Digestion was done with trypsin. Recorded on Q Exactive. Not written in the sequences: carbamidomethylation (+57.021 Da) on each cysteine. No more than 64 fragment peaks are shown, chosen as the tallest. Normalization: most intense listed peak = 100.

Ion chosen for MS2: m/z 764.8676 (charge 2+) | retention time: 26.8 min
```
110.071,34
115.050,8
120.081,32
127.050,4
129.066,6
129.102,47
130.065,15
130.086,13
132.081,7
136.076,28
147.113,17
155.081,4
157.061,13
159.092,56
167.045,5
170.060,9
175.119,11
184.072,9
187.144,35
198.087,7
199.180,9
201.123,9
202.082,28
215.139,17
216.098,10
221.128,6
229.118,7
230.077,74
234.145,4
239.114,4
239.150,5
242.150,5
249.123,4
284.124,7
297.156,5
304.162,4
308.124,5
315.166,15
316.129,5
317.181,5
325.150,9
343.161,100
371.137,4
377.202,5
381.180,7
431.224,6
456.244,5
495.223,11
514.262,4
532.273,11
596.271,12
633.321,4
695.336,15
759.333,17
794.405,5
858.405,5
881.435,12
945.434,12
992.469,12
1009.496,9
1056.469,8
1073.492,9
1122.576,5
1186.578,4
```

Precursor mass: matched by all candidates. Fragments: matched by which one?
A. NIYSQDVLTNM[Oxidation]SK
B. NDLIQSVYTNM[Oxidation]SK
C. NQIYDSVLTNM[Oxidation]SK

Option B. How many b and y ions does each candidate match? 5 for A, 13 for B and 5 for C.

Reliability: 99%
Labelled peaks:
* 129.102 = y1-H2O
* 130.086 = y1-NH3
* 136.076 = Y immonium
* 147.113 = y1
* 198.087 = internal QS-H2O
* 201.123 = internal DL-CO
* 202.082 = a2
* 216.098 = internal QS
* 229.118 = internal DL
* 230.077 = b2
* 234.145 = y2
* 242.150 = internal IQ
* 315.166 = a3
* 317.181 = y3-CH4SO
* 325.150 = b3-H2O
* 343.161 = b3
* 381.180 = y3
* 431.224 = y4-CH4SO
* 456.244 = b4
* 495.223 = y4
* 532.273 = y5-CH4SO
* 596.271 = y5
* 695.336 = y6-CH4SO
* 759.333 = y6
* 794.405 = y7-CH4SO
* 858.405 = y7
* 881.435 = y8-CH4SO
* 945.434 = y8
* 1009.496 = y9-CH4SO
* 1056.469 = y9-NH3
* 1073.492 = y9
* 1122.576 = y10-CH4SO
* 1186.578 = y10